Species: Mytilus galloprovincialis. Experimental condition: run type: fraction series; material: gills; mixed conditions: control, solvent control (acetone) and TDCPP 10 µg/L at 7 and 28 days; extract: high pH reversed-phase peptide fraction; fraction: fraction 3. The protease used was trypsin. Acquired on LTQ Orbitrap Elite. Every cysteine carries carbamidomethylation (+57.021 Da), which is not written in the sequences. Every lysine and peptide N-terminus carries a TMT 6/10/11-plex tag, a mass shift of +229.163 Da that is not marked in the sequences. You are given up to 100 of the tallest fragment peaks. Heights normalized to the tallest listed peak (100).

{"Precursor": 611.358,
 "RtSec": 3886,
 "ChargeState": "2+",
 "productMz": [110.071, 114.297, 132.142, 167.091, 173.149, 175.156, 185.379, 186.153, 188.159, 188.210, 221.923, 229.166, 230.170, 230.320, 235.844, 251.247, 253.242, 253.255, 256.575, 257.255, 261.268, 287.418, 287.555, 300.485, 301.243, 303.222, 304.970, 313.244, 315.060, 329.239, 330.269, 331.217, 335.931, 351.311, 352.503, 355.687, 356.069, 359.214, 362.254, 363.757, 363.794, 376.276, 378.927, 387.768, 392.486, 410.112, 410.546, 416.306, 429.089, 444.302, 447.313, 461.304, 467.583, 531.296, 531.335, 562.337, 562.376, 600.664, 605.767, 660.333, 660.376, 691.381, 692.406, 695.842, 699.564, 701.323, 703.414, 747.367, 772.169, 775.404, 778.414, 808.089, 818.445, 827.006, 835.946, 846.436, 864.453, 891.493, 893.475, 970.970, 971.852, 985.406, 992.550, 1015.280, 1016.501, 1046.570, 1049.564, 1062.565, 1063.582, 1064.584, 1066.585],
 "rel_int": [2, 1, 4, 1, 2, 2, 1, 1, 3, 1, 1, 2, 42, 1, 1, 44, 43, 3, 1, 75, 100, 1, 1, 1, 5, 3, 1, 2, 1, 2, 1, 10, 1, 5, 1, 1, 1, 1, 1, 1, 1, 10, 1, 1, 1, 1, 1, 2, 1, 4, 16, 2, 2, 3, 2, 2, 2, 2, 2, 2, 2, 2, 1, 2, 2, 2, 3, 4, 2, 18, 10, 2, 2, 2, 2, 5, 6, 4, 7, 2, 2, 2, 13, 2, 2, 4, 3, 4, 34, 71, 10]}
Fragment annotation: 376.276 (y(1) +K), 447.313 (y(2) +A), 562.337 (y(3) +D), 691.381 (y(4) +E), 778.414 (y(5) +S), 891.493 (y(6) +L), 331.217 (b(1) +T), 444.302 (b(2) +L), 531.335 (b(3) +S), 660.376 (b(4) +E), 775.404 (b(5) +D), 846.436 (b(6) +A), 303.222 (a(1)), 416.306 (a(2)), 818.445 (a(6)), 230.170 (tag ion)
Sequences that fit:
1. TLSEDAK | high, 85%
2. anything else | very low, 15%
PTMs: only the fixed ones | Molecular formula: C47[13C]8H94N10[15N]2O18 | Theoretical neutral mass: 1220.7018 Da | Cleavages seen: 6 of 6 | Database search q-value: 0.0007 | Order not fixed by the main ion series: none